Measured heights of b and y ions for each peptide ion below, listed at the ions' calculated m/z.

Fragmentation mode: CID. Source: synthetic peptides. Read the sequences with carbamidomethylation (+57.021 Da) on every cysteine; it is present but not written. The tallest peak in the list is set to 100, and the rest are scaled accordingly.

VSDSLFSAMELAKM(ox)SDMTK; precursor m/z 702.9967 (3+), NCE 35
960.941 : 100 <y17^2>
803.370 : 59 <y14^2>
1004.457 : 44 <y18^2>
729.836 : 30 <y13^2>
903.428 : 25 <y16^2>
859.912 : 23 <y15^2>
686.319 : 13 <y12^2>
502.251 : 11 <b5>
650.801 : 5 <y11^2>
649.319 : 5 <b6>
728.295 : 3 <y6>
389.167 : 2 <b4>
585.281 : 2 <y10^2>
302.135 : 2 <b3>
980.939 : 2 <b18^2>
520.759 : 1 <y9^2>
690.347 : 1 <b13^2>
807.381 : 1 <b15^2>
807.388 : 1 <b8>
464.217 : 1 <y8^2>
856.390 : 1 <y7>
736.351 : 1 <b7>
581.260 : 1 <y5>
1251.593 : 1 <b12>
927.427 : 1 <y8>
938.429 : 1 <b9>
864.895 : 1 <b16^2>
1180.555 : 1 <b11>
1067.471 : 1 <b10>
379.201 : 1 <y3>
1379.688 : 1 <b13>
494.228 : 1 <y4>
291.134 : 1 <y5^2>
930.415 : 1 <b17^2>
248.160 : 1 <y2>
1526.723 : 1 <b14>
1613.755 : 1 <b15>
1169.554 : 1 <y10>
1040.511 : 1 <y9>
1300.595 : 1 <y11>

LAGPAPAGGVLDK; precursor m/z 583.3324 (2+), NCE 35
491.272 : 100 <y11^2>
756.425 : 48 <y8>
462.761 : 21 <y10^2>
981.536 : 17 <y11>
410.240 : 11 <b5>
526.790 : 10 <y12^2>
924.515 : 8 <y10>
378.716 : 6 <y8^2>
827.462 : 4 <y9>
904.525 : 3 <b11>
375.224 : 3 <y3>
791.441 : 3 <b10>
414.235 : 2 <y9^2>
185.128 : 2 <b2>
262.140 : 2 <y2>
242.150 : 2 <b3>
1019.552 : 2 <b12>
659.372 : 2 <y7>
588.335 : 1 <y6>
1052.573 : 1 <y12>
294.671 : 1 <y6^2>
531.314 : 1 <y5>
507.293 : 1 <b6>
635.351 : 1 <b8>
474.292 : 1 <y4>
339.203 : 1 <b4>
692.373 : 1 <b9>
578.330 : 1 <b7>
330.190 : 1 <y7^2>

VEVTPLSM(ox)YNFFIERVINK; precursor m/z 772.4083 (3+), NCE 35
943.995 : 100 <y15^2>
994.519 : 48 <y16^2>
429.234 : 6 <b4>
838.927 : 5 <y13^2>
1108.575 : 4 <y18^2>
328.187 : 4 <b3>
229.118 : 4 <b2>
895.469 : 3 <y14^2>
795.411 : 2 <y12^2>
721.893 : 1 <y11^2>
1036.502 : 1 <b9>
758.452 : 1 <y6>
639.371 : 1 <b6>
640.362 : 1 <y10^2>
971.493 : 1 <b16^2>
726.403 : 1 <b7>
873.439 : 1 <b8>
871.536 : 1 <y7>
1018.604 : 1 <y8>
526.287 : 1 <b5>
261.156 : 1 <y2>
629.409 : 1 <y5>
583.340 : 1 <y9^2>
315.208 : 1 <y5^2>
374.240 : 1 <y3>
509.806 : 1 <y8^2>
436.272 : 1 <y7^2>
473.308 : 1 <y4>
1150.545 : 1 <b10>
1279.716 : 1 <y10>
237.158 : 1 <y4^2>
1165.673 : 1 <y9>
1297.613 : 1 <b11>
1444.682 : 1 <b12>
1686.808 : 1 <b14>
1557.766 : 1 <b13>
1941.978 : 1 <b16>

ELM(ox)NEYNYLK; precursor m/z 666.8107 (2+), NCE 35
700.366 : 100 <y5>
537.303 : 72 <y4>
545.747 : 55 <y8^2>
943.452 : 53 <y7>
423.260 : 48 <y3>
260.197 : 24 <y2>
829.409 : 21 <y6>
390.169 : 18 <b3>
504.212 : 12 <b4>
1090.487 : 11 <y8>
243.134 : 9 <b2>
633.255 : 8 <b5>
1186.509 : 6 <b9>
602.289 : 5 <y9^2>
910.361 : 4 <b7>
1073.424 : 4 <b8>
796.318 : 2 <b6>
415.208 : 1 <y6^2>
472.230 : 1 <y7^2>
1203.571 : 1 <y9>

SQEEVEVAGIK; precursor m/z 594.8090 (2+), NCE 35
973.520 : 100 <y9>
844.477 : 36 <y8>
616.366 : 33 <y6>
715.435 : 29 <y7>
216.098 : 24 <b2>
487.264 : 12 <y9^2>
487.324 : 12 <y5>
573.251 : 12 <b5>
388.255 : 12 <y4>
345.140 : 10 <b3>
317.218 : 10 <y3>
474.183 : 10 <b4>
1042.505 : 10 <b10>
872.400 : 9 <b8>
801.362 : 6 <b7>
702.294 : 4 <b6>
551.293 : 3 <y10^2>
929.421 : 2 <b9>
358.221 : 2 <y7^2>
260.197 : 1 <y2>
244.166 : 1 <y5^2>
1101.579 : 1 <y10>

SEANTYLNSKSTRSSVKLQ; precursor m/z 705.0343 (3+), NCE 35
949.010 : 100 <y17^2>
805.947 : 70 <y14^2>
856.471 : 56 <y15^2>
724.415 : 46 <y13^2>
913.492 : 46 <y16^2>
927.471 : 38 <b17^2>
667.873 : 30 <y12^2>
984.013 : 23 <b18^2>
503.210 : 18 <b5>
503.288 : 18 <y9^2>
610.852 : 12 <y11^2>
217.082 : 9 <b2>
918.537 : 8 <y8>
863.424 : 5 <b16^2>
260.160 : 5 <y2>
567.336 : 5 <y10^2>
288.119 : 5 <b3>
402.162 : 5 <b4>
1005.569 : 4 <y9>
661.388 : 4 <y6>
666.273 : 3 <b6>
726.857 : 3 <b13^2>
388.255 : 3 <y3>
331.198 : 2 <y6^2>
487.324 : 2 <y4>
779.357 : 2 <b7>
813.890 : 1 <b15^2>
980.432 : 1 <b9>
817.489 : 1 <y7>
1013.532 : 1 <y18^2>
574.356 : 1 <y5>
409.248 : 1 <y7^2>
1133.664 : 1 <y10>
1108.527 : 1 <b10>
770.374 : 1 <b14^2>
1296.607 : 1 <b12>
1195.559 : 1 <b11>
893.400 : 1 <b8>
244.166 : 1 <y4^2>
1452.708 : 1 <b13>
1334.739 : 1 <y12>
1447.823 : 1 <y13>
1626.772 : 1 <b15>
554.767 : 1 <b10^2>
1539.740 : 1 <b14>
1711.934 : 1 <y15>
1220.696 : 1 <y11>

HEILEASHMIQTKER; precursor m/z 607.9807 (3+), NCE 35
778.417 : 100 <y13^2>
842.938 : 71 <y14^2>
721.875 : 43 <y12^2>
774.447 : 37 <y6>
521.777 : 34 <y8^2>
459.227 : 31 <b8^2>
565.293 : 23 <y9^2>
600.811 : 22 <y10^2>
661.363 : 21 <y5>
905.487 : 19 <y7>
380.193 : 19 <b3>
267.109 : 17 <b2>
267.156 : 17 <y4^2>
493.277 : 17 <b4>
533.304 : 17 <y4>
780.389 : 15 <b7>
665.333 : 14 <y11^2>
581.290 : 12 <b10^2>
824.412 : 12 <b14^2>
917.448 : 10 <b8>
645.319 : 9 <b11^2>
432.257 : 9 <y3>
453.247 : 8 <y7^2>
622.320 : 7 <b5>
695.843 : 7 <b12^2>
1048.488 : 6 <b9>
759.890 : 5 <b13^2>
693.357 : 5 <b6>
1042.546 : 3 <y8>
304.162 : 3 <y2>
175.119 : 3 <y1>
347.182 : 3 <b6^2>
331.185 : 2 <y5^2>
247.142 : 2 <b4^2>
1129.578 : 1 <y9>
1200.615 : 1 <y10>
1161.572 : 1 <b10>
1289.631 : 1 <b11>
1390.678 : 1 <b12>
1329.658 : 1 <y11>

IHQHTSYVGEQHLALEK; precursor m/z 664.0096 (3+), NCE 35
870.439 : 100 <y15^2>
806.410 : 86 <y14^2>
922.458 : 52 <b16^2>
251.150 : 47 <b2>
1024.542 : 37 <y9>
801.395 : 25 <b14^2>
857.937 : 22 <b15^2>
460.277 : 22 <y4>
710.420 : 20 <y6>
737.880 : 20 <y13^2>
483.743 : 20 <b8^2>
379.209 : 19 <b3>
512.254 : 18 <b9^2>
512.775 : 18 <y9^2>
562.309 : 17 <y10^2>
573.361 : 15 <y5>
640.805 : 15 <b11^2>
709.334 : 15 <b12^2>
576.775 : 14 <b10^2>
966.479 : 11 <b8>
867.411 : 11 <b7>
967.521 : 10 <y8>
643.841 : 10 <y11^2>
838.478 : 10 <y7>
434.209 : 10 <b7^2>
765.876 : 9 <b13^2>
1152.543 : 9 <b10>
389.239 : 8 <y3>
1123.611 : 8 <y10>
516.268 : 8 <b4>
687.357 : 7 <y12^2>
276.155 : 7 <y2>
617.315 : 5 <b5>
1280.602 : 4 <b11>
1286.674 : 4 <y11>
1474.754 : 4 <y13>
352.677 : 3 <b6^2>
355.713 : 3 <y6^2>
1373.706 : 3 <y12>
704.347 : 3 <b6>
1023.501 : 3 <b9>
938.969 : 3 <y16^2>
309.161 : 2 <b5^2>
258.638 : 1 <b4^2>
230.642 : 1 <y4^2>
1611.812 : 1 <y14>
1530.745 : 1 <b13>

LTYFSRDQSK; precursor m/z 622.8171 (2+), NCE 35
515.751 : 100 <y8^2>
883.431 : 62 <b7>
566.275 : 57 <y9^2>
867.432 : 36 <y7>
1030.495 : 30 <y8>
720.363 : 29 <y6>
1011.489 : 21 <b8>
1098.521 : 17 <b9>
362.203 : 15 <y3>
434.220 : 6 <y7^2>
477.230 : 6 <y4>
768.404 : 6 <b6>
234.145 : 6 <y2>
549.764 : 6 <b9^2>
215.139 : 5 <b2>
633.331 : 4 <y5>
1131.543 : 3 <y9>
525.271 : 2 <b4>
378.202 : 2 <b3>
612.303 : 1 <b5>
317.169 : 1 <y5^2>
442.219 : 1 <b7^2>